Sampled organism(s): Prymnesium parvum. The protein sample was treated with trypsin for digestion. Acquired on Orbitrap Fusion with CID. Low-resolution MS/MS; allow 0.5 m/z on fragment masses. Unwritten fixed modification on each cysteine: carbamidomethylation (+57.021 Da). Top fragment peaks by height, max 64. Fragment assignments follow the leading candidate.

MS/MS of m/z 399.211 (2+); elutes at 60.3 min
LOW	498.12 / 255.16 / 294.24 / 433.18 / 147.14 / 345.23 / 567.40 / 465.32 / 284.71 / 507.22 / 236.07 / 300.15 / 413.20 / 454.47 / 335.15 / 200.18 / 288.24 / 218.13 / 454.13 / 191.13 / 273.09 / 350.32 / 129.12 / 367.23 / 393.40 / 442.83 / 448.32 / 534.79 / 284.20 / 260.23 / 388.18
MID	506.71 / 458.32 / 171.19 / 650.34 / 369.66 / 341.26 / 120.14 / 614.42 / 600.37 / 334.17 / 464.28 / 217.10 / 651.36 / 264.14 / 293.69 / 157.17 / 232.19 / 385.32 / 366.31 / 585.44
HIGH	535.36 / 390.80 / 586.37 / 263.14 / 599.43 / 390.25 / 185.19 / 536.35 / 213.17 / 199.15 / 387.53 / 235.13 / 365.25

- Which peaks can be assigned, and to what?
  y1 (147.14), y2 (294.24), y3 (365.25), y4 (464.28), y5 (535.36), y6 (650.34), b2 (263.14), b3 (334.17), b4 (433.18), y1-H2O (129.12), a2 (235.13), p-H2O++ (390.25), y4 M+1 (465.32)

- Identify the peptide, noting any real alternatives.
  #1 FDAVAFK	99%

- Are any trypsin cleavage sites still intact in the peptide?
  No missed cleavages.

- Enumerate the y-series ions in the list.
  y1, y2, y3, y4, y5 and y6.

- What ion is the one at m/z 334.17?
  What appears at m/z 334.17 is b3, namely the first 3 residues (FDA), charge 1+.